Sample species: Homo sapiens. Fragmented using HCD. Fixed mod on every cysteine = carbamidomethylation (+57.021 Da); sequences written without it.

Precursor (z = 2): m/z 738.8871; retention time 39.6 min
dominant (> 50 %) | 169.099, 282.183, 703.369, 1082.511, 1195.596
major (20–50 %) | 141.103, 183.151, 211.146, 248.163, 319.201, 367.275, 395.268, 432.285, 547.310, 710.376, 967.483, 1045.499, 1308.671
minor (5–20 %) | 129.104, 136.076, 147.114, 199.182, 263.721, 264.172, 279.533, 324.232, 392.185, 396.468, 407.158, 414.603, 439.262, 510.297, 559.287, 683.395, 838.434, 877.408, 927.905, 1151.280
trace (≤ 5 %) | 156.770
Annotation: y1 (147.114); y2 (248.163); y3 (319.201); y4 (432.285); y5 (547.310); y6 (710.376); y7 (838.434); y8 (967.483); y9 (1082.511); y10 (1195.596); y11 (1308.671); y12^2 (703.369); b2 (169.099); b3 (282.183); b4 (395.268); b5 (510.297); b9 (1045.499); y1-H2O (129.104); b3-H2O (264.172); a2 (141.103); a4 (367.275); internal PL-CO (183.151); internal PL (211.146); internal PLL (324.232); internal YDL (392.185); internal QYD (407.158); internal PLLD (439.262); Imm-Y (136.076)
Top hit: APLLDEQYDLATK
Posterior probability: 0.99
Modified residues: none
Theoretical neutral mass: 1475.7508 Da
Explained intensity: 92%
Bond coverage: 12 of 12
Protein's organism: Homo sapiens